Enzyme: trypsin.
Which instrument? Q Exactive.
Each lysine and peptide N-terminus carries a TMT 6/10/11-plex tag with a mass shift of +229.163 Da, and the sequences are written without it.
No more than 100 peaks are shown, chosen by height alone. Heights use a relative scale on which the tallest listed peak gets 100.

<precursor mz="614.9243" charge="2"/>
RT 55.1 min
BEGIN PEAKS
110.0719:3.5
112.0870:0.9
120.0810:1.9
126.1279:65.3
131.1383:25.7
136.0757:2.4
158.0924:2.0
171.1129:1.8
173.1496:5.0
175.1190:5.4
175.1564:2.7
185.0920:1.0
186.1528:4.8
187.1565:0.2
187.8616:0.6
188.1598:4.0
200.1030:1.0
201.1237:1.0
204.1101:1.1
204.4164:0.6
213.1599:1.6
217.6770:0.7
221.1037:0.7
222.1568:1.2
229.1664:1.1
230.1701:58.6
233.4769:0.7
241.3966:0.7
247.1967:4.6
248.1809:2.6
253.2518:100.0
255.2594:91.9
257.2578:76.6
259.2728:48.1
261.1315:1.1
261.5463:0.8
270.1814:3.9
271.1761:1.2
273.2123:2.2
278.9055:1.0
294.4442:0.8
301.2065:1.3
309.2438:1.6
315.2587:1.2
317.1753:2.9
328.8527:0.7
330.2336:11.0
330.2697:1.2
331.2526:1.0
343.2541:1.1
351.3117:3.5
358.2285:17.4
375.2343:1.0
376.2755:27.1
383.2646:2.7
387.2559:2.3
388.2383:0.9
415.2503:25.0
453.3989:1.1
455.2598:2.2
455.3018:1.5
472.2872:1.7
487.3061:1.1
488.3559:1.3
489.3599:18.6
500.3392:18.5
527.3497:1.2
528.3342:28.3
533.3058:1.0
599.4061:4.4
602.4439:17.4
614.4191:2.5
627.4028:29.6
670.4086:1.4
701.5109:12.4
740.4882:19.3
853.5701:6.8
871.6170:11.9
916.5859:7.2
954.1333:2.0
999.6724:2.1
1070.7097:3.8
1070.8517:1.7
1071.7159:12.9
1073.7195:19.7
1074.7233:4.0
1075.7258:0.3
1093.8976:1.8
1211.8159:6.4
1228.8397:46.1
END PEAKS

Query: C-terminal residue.
Lysine, written K.

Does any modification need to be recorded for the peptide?
No modification to report.

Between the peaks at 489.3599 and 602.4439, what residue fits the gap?
The difference is 113.0840, which corresponds to leucine or isoleucine (L/I), residue mass 113.0841.

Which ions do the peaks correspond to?
reporter (126.13), reporter (131.14), cleaved tag (230.17), internal-GIV (270.18), a1 (330.23), b1 (358.23), y1 (376.28), internal-GIVL (383.26), a2 (387.26), b2 (415.25), y2 (489.36), a3 (500.34), b3 (528.33), a4 (599.41), y3 (602.44), b4 (627.40), y4 (701.51), b5 (740.49), b6 (853.57), y6 (871.62), precursor (1228.84)

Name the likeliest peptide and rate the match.
QGIVLLK, probability 99%

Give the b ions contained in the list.
b1, b2, b3, b4, b5 and b6.

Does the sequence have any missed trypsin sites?
Missed sites: 0.